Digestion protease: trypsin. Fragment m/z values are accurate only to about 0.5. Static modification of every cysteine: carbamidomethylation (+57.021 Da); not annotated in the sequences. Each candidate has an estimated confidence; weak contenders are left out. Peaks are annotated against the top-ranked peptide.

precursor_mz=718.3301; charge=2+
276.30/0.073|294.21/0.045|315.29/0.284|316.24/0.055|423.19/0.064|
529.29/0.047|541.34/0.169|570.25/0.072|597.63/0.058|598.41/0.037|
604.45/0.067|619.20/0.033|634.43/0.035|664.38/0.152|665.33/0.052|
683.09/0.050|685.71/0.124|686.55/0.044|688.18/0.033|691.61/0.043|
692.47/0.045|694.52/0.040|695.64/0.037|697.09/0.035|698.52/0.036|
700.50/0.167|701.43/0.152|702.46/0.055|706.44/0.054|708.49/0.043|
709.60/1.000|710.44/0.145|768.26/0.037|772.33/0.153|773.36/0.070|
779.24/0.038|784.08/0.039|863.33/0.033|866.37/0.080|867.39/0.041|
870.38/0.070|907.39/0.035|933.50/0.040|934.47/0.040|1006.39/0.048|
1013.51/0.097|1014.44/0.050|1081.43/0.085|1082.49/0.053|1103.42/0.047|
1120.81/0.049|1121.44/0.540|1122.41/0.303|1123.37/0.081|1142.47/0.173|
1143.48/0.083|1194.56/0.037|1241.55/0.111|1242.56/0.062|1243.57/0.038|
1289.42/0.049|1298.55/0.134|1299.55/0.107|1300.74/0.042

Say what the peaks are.
m/z 294.21: b3
m/z 315.29: y3
m/z 423.19: b4
m/z 570.25: b5
m/z 664.38: y6
m/z 665.33: y6 iso1
m/z 709.60: precursor-H2O++
m/z 772.33: b7
m/z 773.36: b7 iso1
m/z 866.37: y8
m/z 867.39: y8 iso1
m/z 907.39: a8
m/z 1006.39: b9
m/z 1013.51: y9
m/z 1014.44: y9 iso1
m/z 1103.42: b10-H2O
m/z 1121.44: b10
m/z 1122.41: b10 iso1
m/z 1142.47: y10
m/z 1143.48: y10 iso1
m/z 1241.55: y11
m/z 1242.56: y11 iso1
m/z 1289.42: b12
m/z 1298.55: y12
m/z 1299.55: y12 iso1

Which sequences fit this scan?
HGVEFSDYADPAK
Confidence: very high, 99%